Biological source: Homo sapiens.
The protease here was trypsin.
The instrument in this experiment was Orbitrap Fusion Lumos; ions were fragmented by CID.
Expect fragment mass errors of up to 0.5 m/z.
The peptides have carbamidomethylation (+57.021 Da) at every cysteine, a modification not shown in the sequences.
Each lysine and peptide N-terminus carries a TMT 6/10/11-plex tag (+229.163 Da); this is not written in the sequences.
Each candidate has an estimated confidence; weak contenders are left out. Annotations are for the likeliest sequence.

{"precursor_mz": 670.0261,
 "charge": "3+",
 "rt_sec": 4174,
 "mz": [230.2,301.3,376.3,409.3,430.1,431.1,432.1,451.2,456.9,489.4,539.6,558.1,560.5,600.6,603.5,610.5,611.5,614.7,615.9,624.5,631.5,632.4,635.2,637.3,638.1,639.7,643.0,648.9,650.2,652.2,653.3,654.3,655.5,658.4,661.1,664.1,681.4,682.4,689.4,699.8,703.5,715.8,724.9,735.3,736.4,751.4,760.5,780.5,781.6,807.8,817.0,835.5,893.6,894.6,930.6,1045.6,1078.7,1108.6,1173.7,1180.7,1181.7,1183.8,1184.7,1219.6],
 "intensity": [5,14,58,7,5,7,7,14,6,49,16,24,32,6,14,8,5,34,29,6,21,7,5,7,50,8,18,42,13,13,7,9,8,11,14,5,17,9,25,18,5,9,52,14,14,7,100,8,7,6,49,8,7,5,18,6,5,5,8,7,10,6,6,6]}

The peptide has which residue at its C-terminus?
K, that is, lysine.

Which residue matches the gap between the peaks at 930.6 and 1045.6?
It works out to 115.0, which fits aspartate (D) (residue mass 115.0).

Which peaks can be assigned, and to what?
376.3 y1 +K | 489.4 y2 +L | 560.5 y3 +A | 631.5 y4 +A | 835.5 y6 +GM[Oxidation] | 1078.7 y8 +DQ | 301.3 b1 +A | 930.6 b7 | 1045.6 b8 +D | 689.4 b11^2 +QGM[Oxidation] | 724.9 b12^2 +A | 817.0 b14^2 +AL | 638.1 y10-18^2 | 456.9 b7-18^2 | 715.8 b12-18^2 | 751.4 b13-18^2 | 760.5 b13^2 or y5-18 | 1173.7 b9 or y9-18 | 664.1 prec-18^3 | 632.4 y4+i

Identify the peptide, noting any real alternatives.
APGM[Oxidation]NTIDQGM[Oxidation]AALK
Reliability: near certain, 99%